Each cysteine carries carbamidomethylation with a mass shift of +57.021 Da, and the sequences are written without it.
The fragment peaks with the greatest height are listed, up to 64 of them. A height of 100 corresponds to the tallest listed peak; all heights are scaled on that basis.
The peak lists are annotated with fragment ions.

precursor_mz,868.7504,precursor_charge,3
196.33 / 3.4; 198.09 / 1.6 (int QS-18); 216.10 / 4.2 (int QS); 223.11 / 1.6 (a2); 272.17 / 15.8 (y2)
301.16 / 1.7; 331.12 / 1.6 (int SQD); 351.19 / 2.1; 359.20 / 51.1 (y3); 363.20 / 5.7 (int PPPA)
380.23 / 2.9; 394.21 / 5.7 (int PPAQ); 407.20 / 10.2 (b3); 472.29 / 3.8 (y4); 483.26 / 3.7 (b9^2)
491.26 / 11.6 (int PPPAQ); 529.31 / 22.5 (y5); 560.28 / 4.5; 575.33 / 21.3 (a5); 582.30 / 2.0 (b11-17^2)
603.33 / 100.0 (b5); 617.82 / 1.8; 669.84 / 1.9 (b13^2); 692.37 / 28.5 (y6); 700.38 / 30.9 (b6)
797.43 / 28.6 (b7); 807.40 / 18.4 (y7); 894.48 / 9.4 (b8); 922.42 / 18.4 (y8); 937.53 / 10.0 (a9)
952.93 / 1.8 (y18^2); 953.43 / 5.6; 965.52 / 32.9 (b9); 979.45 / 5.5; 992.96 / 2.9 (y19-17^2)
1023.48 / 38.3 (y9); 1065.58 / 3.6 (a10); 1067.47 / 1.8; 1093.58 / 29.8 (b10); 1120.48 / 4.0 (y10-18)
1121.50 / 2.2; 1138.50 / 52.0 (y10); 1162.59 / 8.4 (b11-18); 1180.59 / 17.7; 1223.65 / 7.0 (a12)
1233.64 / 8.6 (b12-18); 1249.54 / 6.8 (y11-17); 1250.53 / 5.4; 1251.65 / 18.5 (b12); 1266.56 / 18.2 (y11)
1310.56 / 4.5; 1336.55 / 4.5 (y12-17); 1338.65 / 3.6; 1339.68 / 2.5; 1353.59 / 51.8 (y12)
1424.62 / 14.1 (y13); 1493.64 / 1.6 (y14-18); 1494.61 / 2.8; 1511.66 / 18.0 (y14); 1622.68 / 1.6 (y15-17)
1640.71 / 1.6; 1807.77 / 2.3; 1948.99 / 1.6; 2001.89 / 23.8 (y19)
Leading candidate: SYRPVPPPAQSASQDTDDYGISPR
How sure: 99%
Could also be: none
Monoisotopic mass: 2603.2252 Da
Explained intensity: 91%
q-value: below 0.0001
Protein: Actin cytoskeleton-regulatory complex protein SLA1 (SMACR_00471, A0A8S9A407)
Position in protein: 241-264
Precursor neutral mass: 2603.229 Da
Residues the ladder does not order: S1-R3, P4-V5, P23-R24

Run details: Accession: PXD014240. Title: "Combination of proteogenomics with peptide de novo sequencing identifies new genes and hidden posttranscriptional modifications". This one is from Sordaria macrospora. Sample details: strain: R19027 (wild type); genotype: wild type; genome: PRJNA391581; material: mycelium; time: 7 days; medium: BMM liquid medium; method: trypsin digestion, pH 8. Protease: trypsin.